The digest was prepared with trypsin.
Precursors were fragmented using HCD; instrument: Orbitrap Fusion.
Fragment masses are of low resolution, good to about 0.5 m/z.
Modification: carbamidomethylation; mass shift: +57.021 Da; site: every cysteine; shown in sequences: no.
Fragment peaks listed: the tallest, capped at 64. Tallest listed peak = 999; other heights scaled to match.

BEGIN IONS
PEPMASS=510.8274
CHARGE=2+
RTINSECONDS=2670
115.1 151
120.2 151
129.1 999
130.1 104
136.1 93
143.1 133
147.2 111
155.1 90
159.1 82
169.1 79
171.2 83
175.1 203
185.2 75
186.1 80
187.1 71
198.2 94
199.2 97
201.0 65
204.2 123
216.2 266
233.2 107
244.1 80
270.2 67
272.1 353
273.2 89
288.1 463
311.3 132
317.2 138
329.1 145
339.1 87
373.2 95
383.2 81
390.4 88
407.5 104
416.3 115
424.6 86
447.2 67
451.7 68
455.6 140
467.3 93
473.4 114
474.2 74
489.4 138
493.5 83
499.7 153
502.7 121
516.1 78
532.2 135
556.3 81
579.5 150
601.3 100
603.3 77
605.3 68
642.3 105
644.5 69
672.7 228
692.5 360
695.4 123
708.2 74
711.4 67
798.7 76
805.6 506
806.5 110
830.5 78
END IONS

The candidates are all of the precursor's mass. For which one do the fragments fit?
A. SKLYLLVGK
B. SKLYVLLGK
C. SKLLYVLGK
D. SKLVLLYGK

C
In terms of matched b and y ions, the counts are 9 for A, 8 for B, 11 for C and 7 for D.

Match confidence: almost certain
What each peak is: y(1)-H2O at 129.1 | Imm-Y at 136.1 | y(1) at 147.2 | y(2)-H2O at 186.1 | b(2)-H2O at 198.2 | b(2)-NH3 at 199.2 | y(2) at 204.2 | b(2) at 216.2 | b(3)-H2O at 311.3 | y(3) at 317.2 | b(3) at 329.1 | y(4) at 416.3 | y(5) at 579.5 | b(5) at 605.3 | y(6) at 692.5 | y(7) at 805.6 | y(7) isotope at 806.5